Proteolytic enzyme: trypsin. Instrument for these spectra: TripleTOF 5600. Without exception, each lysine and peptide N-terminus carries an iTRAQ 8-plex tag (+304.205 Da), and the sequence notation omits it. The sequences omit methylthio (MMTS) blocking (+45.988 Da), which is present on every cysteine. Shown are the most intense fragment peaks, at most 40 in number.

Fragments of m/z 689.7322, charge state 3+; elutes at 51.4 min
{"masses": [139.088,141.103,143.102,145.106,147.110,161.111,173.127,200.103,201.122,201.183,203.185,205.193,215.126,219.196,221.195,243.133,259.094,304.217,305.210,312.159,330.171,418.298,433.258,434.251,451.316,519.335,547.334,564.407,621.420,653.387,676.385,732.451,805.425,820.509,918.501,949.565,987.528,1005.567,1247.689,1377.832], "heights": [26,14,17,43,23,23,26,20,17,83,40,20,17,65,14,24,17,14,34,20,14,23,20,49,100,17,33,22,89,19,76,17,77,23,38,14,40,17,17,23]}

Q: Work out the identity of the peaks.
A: 451.316 y1 +K, 564.407 y2 +I, 621.420 y3 +G, 820.509 y5 +AQ, 949.565 y6 +E, 434.251 b1 +E, 547.334 b2 +L, 676.385 b3 +E, 805.425 b4 +E, 918.501 b5 +L, 1247.689 b8 +SLE, 732.451 y4-NH3, 987.528 b6-H2O, 519.335 a2, 173.127 int(LS-CO), 200.103 int(AQ), 201.122 int(LS), 243.133 int(LE), 305.210 tag ion

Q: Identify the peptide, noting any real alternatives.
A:
* ELEELSLEAQGIK | 99%

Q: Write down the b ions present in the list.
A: b1, b2, b3, b4, b5 and b8.

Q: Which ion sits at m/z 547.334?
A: At m/z 547.334 the ion is b2, which denotes the first 2 residues (EL), charge 1+.

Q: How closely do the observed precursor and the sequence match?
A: A theoretical m/z of 689.7313 puts the error at +1.3 ppm.